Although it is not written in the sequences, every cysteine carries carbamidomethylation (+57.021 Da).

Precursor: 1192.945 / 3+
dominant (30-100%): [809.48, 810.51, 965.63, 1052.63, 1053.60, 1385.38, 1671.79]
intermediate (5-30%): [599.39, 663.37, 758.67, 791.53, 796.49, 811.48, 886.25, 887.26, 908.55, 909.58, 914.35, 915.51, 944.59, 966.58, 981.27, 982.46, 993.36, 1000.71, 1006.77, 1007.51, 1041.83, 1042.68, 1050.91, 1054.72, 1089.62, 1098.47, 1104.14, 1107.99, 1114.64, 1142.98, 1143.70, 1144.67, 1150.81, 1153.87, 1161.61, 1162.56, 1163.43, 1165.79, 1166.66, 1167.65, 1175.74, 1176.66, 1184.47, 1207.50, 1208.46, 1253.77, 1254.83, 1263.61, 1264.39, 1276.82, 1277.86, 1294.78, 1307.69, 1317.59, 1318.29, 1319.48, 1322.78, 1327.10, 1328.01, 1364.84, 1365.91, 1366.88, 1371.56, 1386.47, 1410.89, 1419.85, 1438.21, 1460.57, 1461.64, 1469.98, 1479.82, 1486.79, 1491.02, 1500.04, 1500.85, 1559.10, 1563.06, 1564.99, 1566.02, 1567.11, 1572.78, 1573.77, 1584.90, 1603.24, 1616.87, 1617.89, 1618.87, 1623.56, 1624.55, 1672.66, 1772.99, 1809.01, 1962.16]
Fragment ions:
599.39  y4
809.48  y6
908.55  y7
965.63  y8
1052.63  y9
1165.79  y10
1364.84  y12
1564.99  y14
981.27  y17^2
1317.59  y23^2
944.59  b9
1253.77  b12
1616.87  b15
791.53  y6-18
1809.01  b17-18
810.51  y6 isotope
966.58  y8 isotope
1053.60  y9 isotope
1254.83  b12 isotope
1365.91  y12 isotope
1617.89  b15 isotope
Top candidate: HVHATIVGEHGDSEFPLWSIAQISGVPIHEWK [99%]
Mods: none | Formula: C165H242N44O46 | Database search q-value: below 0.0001 | Source protein: L-lactate dehydrogenase (ldh, U1FA75) | Location: 171-202 | Species: Cutibacterium granulosum | Measured neutral mass: 3575.813 Da

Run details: Sample origin: Cutibacterium granulosum DSM 20700. The protease used was trypsin. Data were collected with CID fragmentation on Orbitrap Fusion Lumos. Fragment m/z values are accurate only to about 0.5.